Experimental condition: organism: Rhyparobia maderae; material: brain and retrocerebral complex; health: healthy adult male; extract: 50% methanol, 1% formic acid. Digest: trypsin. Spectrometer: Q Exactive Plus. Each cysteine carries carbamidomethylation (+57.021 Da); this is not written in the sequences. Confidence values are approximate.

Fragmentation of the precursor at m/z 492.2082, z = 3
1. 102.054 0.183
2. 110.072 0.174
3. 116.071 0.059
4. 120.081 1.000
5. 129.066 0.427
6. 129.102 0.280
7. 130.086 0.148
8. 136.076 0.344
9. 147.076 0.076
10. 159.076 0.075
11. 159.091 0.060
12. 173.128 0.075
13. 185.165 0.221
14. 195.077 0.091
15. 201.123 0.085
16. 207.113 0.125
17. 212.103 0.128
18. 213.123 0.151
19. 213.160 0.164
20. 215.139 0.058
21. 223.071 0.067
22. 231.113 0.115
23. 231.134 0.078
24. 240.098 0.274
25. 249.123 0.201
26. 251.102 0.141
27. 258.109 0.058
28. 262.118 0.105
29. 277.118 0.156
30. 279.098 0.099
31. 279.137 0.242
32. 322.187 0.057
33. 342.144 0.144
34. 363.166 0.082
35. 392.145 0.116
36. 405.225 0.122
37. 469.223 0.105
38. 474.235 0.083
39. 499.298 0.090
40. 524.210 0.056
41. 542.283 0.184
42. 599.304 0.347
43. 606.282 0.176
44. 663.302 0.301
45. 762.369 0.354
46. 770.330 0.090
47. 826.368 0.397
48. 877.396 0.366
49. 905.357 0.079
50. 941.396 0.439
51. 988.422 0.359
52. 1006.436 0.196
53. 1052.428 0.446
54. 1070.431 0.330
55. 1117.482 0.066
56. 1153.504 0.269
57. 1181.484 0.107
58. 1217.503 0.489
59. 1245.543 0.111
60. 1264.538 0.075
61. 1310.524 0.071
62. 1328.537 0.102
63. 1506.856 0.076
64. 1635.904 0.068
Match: EQFEDYGHM(ox)RF - near certain
Modifications: oxidation on M9
Theoretical neutral mass: 1473.5983 Da
Explained intensity: 63%
Bond coverage: 8 of 10
Observed mass: 1473.603 Da
Specificity: one end was not made by the enzyme
Residues the ladder does not order: E1-Q2, R10-F11
Identified fragments:
120.081 F immonium
1217.503 y(9)
1052.428 y(8)-H2O
941.396 y(7)
826.368 y(6)
877.396 y(7)-CH4SO
762.369 y(6)-CH4SO
599.304 y(5)-CH4SO
136.076 Y immonium
1070.431 y(8)
663.302 y(5)
240.098 b(2)-H2O
1153.504 y(9)-CH4SO
249.123 internal-FE-CO
1006.436 y(8)-CH4SO
542.283 y(4)-CH4SO
102.054 a(1)
606.282 y(4)
110.072 H immonium
277.118 internal-FE
251.102 internal-DY-CO
405.225 y(3)-CH4SO
392.145 internal-FED
469.223 y(3)
1328.537 y(10)-NH3
279.098 internal-DY
258.109 b(2)
322.187 y(2)